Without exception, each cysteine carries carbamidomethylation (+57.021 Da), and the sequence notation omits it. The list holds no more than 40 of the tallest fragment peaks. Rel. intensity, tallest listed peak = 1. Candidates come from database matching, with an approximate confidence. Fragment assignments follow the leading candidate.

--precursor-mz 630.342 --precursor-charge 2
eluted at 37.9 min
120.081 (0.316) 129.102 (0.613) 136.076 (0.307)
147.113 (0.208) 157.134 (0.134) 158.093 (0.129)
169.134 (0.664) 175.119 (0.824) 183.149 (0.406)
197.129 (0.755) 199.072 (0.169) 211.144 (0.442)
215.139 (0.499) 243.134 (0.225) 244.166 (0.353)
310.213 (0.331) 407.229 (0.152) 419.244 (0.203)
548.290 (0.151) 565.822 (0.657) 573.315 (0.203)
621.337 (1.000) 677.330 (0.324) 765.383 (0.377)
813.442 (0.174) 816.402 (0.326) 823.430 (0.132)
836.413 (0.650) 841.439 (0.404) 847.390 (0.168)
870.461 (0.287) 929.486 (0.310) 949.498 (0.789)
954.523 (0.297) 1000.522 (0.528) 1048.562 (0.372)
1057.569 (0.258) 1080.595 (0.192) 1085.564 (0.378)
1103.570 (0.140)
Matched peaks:
y1 +R 175.119
y3 +LM 419.244
y4 +E 548.290
y5 +E 677.330
y9^2 565.822
b2 +EL 243.134
b7 841.439
b8 +L 954.523
b9 +M 1085.564
y1-17 158.093
y6-17 816.402
y7-17 929.486
y8-17 1000.522
b7-18 823.430
a2 215.139
a7 813.442
a9 1057.569
parent-18^2 621.337
Potential peptides:
1. ELALREELMR, almost certain
Chemical formula: C53H94N16O17S
Share of listed intensity explained: 46%
Cleavages seen: 7 of 9

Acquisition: Conditions of this sample: organism: Dichocoenia stokesii; material: coral nubbin (tissue with skeleton). Proteins were subjected to digestion with trypsin. The data come from Orbitrap Fusion Lumos.